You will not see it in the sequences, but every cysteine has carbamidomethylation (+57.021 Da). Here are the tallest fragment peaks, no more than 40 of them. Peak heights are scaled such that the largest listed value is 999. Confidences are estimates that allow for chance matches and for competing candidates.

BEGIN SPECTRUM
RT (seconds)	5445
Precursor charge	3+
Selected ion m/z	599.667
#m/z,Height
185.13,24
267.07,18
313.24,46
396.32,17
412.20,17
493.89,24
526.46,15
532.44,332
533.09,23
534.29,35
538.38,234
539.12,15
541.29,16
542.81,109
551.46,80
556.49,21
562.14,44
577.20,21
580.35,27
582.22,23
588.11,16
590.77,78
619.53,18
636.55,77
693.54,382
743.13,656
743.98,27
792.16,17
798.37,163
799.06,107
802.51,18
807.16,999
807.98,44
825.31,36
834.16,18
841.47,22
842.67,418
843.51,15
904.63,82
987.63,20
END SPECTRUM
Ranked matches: {"IAQVNAVDLDEVLNRK": "highly likely, 90%"}
Modifications: none
Theoretical neutral mass: 1795.9792 Da
Share of listed intensity explained: 81%
Bond coverage: 7 of 15
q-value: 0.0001
Order taken from the database: A6-V7, L9-K16
Assigned peaks:
  185.13 b2
  313.24 b3
  493.89 y8++
  532.44 y14-H2O+++
  538.38 y14+++
  551.46 y9++
  562.14 y15+++
  580.35 b6-NH3
  636.55 y11++
  693.54 y12++
  743.13 y13++
  798.37 y14-H2O++ or y14-NH3++
  807.16 y14++
  842.67 y15++

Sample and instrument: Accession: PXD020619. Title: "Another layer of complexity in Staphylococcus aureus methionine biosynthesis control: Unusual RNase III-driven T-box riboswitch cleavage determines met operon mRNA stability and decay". The sample was sourced from Staphylococcus aureus subsp. aureus str. Newman. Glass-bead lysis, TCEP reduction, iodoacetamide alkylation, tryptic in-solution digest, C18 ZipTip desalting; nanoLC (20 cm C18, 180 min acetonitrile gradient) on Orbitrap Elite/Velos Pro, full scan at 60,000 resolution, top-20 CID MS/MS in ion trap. The digestion used trypsin. Fragmentation used: CID. Fragment tolerance: 0.5 m/z.